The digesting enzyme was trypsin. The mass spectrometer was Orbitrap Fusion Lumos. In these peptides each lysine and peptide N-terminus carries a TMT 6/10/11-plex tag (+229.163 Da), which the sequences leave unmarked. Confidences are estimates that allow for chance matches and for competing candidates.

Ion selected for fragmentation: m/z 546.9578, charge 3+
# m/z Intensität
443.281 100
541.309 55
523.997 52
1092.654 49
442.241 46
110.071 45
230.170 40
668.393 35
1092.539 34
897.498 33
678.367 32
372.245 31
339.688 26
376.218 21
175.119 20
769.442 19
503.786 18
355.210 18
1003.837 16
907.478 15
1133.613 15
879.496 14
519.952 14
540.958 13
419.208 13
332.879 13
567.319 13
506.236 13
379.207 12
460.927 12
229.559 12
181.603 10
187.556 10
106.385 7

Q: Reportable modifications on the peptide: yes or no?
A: Yes. To be listed: oxidation on M12.

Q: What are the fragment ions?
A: 175.119 = y1 +R, 419.208 = y3 +PM(ox), 506.236 = y4 +S, 372.245 = b2 +AA, 443.281 = b3 +A, 668.393 = b5 +PQ, 769.442 = b6 +T, 897.498 = b7 +Q, 567.319 = b9++ +HV, 355.210 = y3-CH4SO, 442.241 = y4-CH4SO, 541.309 = y5-CH4SO, 678.367 = y6-CH4SO, 907.478 = y8-CH4SO, 879.496 = b7-H2O, 540.958 = p-H2O+++, 110.071 = immonium H, 230.170 = intact tag

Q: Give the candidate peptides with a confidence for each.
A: AAAPQTQHVSPM(ox)R
Posterior probability: 0.99